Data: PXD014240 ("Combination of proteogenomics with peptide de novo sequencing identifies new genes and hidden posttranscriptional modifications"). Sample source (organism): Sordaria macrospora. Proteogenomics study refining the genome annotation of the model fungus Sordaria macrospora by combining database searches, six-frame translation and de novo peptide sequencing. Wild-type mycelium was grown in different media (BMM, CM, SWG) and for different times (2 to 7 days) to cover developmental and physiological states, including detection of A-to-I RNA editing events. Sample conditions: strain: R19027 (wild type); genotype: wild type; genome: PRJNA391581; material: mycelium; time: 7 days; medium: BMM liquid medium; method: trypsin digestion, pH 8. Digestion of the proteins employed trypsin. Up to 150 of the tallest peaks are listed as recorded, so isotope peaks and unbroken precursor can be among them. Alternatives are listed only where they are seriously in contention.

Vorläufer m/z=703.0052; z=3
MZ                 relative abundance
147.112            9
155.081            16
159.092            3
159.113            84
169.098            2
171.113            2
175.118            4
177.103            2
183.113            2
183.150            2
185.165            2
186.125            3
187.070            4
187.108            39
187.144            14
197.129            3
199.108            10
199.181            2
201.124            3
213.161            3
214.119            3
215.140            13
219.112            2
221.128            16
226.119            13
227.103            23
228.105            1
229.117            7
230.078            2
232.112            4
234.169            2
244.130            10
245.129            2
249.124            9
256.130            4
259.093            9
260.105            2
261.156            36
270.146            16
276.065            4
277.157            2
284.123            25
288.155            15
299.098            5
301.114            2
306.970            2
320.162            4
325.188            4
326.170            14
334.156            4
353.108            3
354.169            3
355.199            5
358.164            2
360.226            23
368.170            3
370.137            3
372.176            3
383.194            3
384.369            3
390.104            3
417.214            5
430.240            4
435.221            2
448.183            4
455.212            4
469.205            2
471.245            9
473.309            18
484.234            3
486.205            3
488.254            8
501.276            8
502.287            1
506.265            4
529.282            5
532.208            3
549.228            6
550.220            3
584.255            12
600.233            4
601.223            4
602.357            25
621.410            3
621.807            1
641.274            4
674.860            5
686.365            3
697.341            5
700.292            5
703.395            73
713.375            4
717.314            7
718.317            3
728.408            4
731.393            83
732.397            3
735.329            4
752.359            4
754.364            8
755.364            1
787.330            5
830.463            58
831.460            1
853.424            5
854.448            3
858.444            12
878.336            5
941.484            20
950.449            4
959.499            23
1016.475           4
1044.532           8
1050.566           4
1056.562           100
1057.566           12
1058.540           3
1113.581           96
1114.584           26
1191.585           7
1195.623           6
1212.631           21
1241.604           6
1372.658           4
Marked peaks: 147.112 -> y1 +K | 261.156 -> y2 +N | 360.226 -> y3 +V | 473.309 -> y4 +I | 602.357 -> y5 +E | 731.393 -> y6 +E | 830.463 -> y7 +V | 959.499 -> y8 +E | 1056.562 -> y9 +P | 1113.581 -> y10 +G | 1212.631 -> y11 +V | 1372.658 -> y12 +C(cam) | 187.108 -> b2 +SV | 288.155 -> b3 +T | 435.221 -> b4 +F | 506.265 -> b5 +A | 735.329 -> b7 +ND | 244.130 -> y2-NH3 | 713.375 -> y6-H2O | 941.484 -> y8-H2O | 471.245 -> y8-H2O²⁺ | 1195.623 -> y11-NH3 | 169.098 -> b2-H2O | 270.146 -> b3-H2O | 417.214 -> b4-H2O | 488.254 -> b5-H2O | 717.314 -> b7-H2O | 878.336 -> b8-NH3 | 159.113 -> a2 | 697.341 -> p-NH3³⁺ | 155.081 -> int. GP | 183.113 -> int. VT-H2O | 185.165 -> int. IV-CO | 186.125 -> int. VN-CO | 199.108 -> int. PE-CO | 201.124 -> int. VT | 213.161 -> int. IV | 214.119 -> int. VN | 219.112 -> int. FA | 221.128 -> int. TF-CO | 227.103 -> int. PE | 229.117 -> int. EV | 230.078 -> int. ND | 232.112 -> int. C(cam)V-CO | 249.124 -> int. TF | 259.093 -> int. EE | 260.105 -> int. C(cam)V | 276.065 -> int. DC(cam) | 284.123 -> int. GPE | 301.114 -> int. AND | 320.162 -> int. TFA | 326.170 -> int. PEV | 354.169 -> int. EEI-H2O | 358.164 -> int. EVE | 372.176 -> int. EEI | 383.194 -> int. VGPE | 448.183 -> int. FAND | 455.212 -> int. PEVE | 584.255 -> int. PEVEE | 228.105 -> int. PE 13C | 718.317 -> b7-H2O 13C | 732.397 -> y6 13C | 831.460 -> y7 13C | 1057.566 -> y9 13C | 1114.584 -> y10 13C
Putative IDs:
* SVTFANDC(cam)VGPEVEEIVNK (prob. 99%)
Molecular formula: C90H143N23O33S | Monoisotopic mass: 2105.9939 Da | Precursor error: -0.1 ppm | Intensity explained: 75% | Cleavages seen: 16 of 18 | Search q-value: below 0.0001 | Taxon: Sordaria macrospora | Neutral mass: 2105.994 Da | Residues whose order the peaks leave open: S1-V2, N6-D7